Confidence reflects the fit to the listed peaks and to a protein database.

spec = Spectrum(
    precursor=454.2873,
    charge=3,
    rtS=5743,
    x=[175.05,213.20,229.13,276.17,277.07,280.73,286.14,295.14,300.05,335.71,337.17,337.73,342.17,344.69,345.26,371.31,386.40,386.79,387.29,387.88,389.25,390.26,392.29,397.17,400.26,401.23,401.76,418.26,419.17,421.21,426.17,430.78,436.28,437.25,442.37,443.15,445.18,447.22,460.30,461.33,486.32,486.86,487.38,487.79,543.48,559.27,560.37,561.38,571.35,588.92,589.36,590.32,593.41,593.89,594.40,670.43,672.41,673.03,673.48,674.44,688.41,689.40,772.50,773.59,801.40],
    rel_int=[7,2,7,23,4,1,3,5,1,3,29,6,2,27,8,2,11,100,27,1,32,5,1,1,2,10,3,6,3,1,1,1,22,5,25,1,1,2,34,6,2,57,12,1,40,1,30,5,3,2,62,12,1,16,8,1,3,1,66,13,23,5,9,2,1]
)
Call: (+304.21)-AALLVEALTR - firm, 99%
Mods: a TMTpro tag on the N-terminus; Elemental formula: C55[13C]7H110N14[15N]2O17; Precursor mass error: -0.7 ppm; Protein's organism: Streptomyces formicae; Observed mass: 1359.840 Da
Ion assignments:
ion	m/z
y1	175.05
y2	276.17
y3	389.25
y4	460.30
y5	589.36
y5²⁺	295.14
y6	688.41
y6²⁺	344.69
y7²⁺	401.23
b2	447.22
b3	560.37
b4	673.48
b5	772.50
b5²⁺	386.79
b7²⁺	486.86
b8²⁺	543.48
b9²⁺	593.89
y5-H2O	571.35
y5-H2O²⁺	286.14
y6-H2O²⁺	335.71
b6-H2O²⁺ or y4-H2O	442.37
y3 isotope	390.26
y4 isotope	461.33
b3 isotope	561.38
y5 isotope	590.32
b4 isotope	674.44
y6 isotope	689.40
b5 isotope	773.59

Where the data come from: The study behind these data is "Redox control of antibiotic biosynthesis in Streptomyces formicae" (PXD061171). Sample species: Streptomyces formicae. Experimental condition: material: whole-cell biomass; medium: SFM agar; time: 5 days growth. Protein cleavage by trypsin. Instrument = Orbitrap Eclipse; fragmentation = CID. Low-resolution MS/MS; allow 0.5 m/z on fragment masses.